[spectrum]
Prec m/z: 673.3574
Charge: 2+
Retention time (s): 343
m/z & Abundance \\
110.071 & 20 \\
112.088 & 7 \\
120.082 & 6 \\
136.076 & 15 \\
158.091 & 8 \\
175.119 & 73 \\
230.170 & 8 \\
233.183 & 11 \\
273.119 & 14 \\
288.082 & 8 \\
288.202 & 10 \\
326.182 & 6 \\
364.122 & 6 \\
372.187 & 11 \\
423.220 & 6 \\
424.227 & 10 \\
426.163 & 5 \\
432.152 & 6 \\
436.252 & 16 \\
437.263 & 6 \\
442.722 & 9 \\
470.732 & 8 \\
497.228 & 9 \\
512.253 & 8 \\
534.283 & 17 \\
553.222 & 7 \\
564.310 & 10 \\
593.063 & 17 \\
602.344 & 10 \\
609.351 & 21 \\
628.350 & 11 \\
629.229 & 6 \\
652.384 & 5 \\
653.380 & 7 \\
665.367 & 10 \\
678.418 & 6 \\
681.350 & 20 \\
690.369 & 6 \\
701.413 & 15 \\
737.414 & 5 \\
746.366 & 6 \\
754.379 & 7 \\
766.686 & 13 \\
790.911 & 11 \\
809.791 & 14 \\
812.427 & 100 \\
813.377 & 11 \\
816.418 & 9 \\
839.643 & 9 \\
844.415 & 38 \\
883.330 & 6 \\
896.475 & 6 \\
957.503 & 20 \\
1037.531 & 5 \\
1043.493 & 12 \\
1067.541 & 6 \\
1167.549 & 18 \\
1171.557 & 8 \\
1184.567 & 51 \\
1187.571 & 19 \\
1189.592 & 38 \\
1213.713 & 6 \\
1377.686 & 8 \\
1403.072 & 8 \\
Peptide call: [TMTpro]-NDFYIVDR
How sure: confident
Mods: a TMTpro tag on the N-terminus | Share of listed intensity explained: 40% | Bonds covered: 5 of 7 | Species: Homo sapiens | Neutral mass: 1344.700 Da | Stretches of unproven order: N1-D2, V6-D7
Annotation:
112.088,imm. R-NH3
120.082,imm. F
136.076,imm. Y
158.091,y1-NH3
175.119,y1
273.119,y2-NH3
372.187,y3-NH3
426.163,internal DFY
534.283,b2
665.367,y5
681.350,b3
812.427,y6
816.418,a4
844.415,b4
957.503,b5

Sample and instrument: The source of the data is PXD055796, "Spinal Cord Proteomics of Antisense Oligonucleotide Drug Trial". Organism of origin: Homo sapiens. Recorded for this sample: run type: fraction series; material: spinal cord tissue; extract: high-pH reversed-phase peptide fraction; fraction: 62. Enzyme used for proteolysis: trypsin. The peptide ions were fragmented by HCD; the mass spectrometer was Orbitrap Astral.